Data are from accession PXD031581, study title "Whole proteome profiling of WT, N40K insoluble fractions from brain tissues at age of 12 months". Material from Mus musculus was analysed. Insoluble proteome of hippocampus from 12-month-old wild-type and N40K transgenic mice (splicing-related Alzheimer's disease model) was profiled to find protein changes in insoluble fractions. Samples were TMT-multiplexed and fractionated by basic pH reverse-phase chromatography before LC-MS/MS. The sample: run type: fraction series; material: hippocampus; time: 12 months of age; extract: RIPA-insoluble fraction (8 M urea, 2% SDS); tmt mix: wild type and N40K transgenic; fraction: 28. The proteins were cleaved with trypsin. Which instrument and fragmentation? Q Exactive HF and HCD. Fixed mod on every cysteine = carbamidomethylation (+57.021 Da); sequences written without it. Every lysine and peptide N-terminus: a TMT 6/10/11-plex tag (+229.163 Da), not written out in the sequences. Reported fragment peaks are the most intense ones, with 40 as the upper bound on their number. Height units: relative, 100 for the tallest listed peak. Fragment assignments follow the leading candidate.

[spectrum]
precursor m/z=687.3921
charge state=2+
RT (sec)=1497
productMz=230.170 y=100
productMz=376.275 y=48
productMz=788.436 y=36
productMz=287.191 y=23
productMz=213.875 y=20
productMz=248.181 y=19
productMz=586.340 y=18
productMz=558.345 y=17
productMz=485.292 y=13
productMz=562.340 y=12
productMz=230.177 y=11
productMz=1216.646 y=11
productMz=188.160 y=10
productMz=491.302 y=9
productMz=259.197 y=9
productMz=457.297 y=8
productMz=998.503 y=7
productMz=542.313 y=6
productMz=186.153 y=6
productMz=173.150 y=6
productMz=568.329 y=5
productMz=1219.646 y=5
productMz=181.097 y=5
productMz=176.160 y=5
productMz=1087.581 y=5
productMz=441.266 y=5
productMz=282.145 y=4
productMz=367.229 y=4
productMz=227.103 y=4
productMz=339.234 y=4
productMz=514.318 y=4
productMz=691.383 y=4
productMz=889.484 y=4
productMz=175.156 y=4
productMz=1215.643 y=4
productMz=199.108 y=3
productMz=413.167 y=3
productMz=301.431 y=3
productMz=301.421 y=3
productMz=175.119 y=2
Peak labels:
y1	376.275
y2	491.302
y3	562.340
y4	691.383
y5	788.436
y6	889.484
y8	1087.581
b1	287.191
b3	485.292
b4	586.340
b8	998.503
b4-H2O	568.329
a1	259.197
a3	457.297
a4	558.345
PT-H2O internal	181.097
PT internal	199.108
PE internal	227.103
PEAD internal	413.167
intact tag	230.170
Best candidate: GPTTPEADK
Chance of being right: 0.99
Lower-ranked matches: none
Modified residues: only the fixed ones
Chemical formula: C54[13C]8H102N12[15N]2O20
Calculated monoisotopic mass: 1372.7604 Da
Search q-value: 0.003
Source protein: Glutamate dehydrogenase 1, mitochondrial (Glud1, P26443)
Location: 407-415
Observed mass: 1372.770 Da
Stretches of unproven order: P2-T3